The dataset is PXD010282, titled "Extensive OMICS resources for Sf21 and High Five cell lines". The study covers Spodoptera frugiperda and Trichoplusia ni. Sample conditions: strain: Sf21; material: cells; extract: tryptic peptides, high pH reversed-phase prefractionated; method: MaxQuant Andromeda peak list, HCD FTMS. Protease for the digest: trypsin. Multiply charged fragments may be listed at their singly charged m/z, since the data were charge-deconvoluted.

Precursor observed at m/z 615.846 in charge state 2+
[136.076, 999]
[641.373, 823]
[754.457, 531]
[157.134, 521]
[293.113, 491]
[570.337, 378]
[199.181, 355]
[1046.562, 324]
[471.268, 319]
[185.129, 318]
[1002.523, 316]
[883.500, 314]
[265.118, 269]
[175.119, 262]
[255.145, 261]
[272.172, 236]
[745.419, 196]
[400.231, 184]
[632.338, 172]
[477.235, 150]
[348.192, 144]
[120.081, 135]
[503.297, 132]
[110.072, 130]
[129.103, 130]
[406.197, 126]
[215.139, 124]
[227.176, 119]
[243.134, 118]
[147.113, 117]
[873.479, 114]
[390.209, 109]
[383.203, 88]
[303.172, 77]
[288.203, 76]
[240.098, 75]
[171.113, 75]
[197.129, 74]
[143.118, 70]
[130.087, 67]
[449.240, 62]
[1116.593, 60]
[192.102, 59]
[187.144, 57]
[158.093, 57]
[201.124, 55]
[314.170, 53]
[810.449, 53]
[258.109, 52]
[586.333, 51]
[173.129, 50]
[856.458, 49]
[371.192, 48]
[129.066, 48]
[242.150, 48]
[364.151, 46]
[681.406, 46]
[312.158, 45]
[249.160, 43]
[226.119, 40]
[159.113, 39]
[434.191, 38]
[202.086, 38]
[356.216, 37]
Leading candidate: AIYEIAVAQPR
Reliability: almost certain
Modified residues: none; Chemical formula: C56H91N15O16; Matched intensity: 69%; Bonds covered: 9 of 10; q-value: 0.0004; Precursor neutral mass: 1229.677 Da; Residues the ladder does not order: A1-I2
Peak labels: y1 +R = 175.119, y2 +P = 272.172, y3 +Q = 400.231, y4 +A = 471.268, y5 +V = 570.337, y6 +A = 641.373, y7 +I = 754.457, y8 +E = 883.500, y9 +Y = 1046.562, b2 +AI = 185.129, b3 +Y = 348.192, b4 +E = 477.235, y1-NH3 = 158.093, y2-NH3 = 255.145, y3-NH3 = 383.203, a2 = 157.134, a4 = 449.240, internal AV-CO = 143.118, internal AV = 171.113, internal EI-CO = 215.139, internal QP = 226.119, internal AVA = 242.150, internal EI = 243.134, internal YE-CO = 265.118, internal YE = 293.113, internal EIA = 314.170, internal IYE = 406.197, Y immonium = 136.076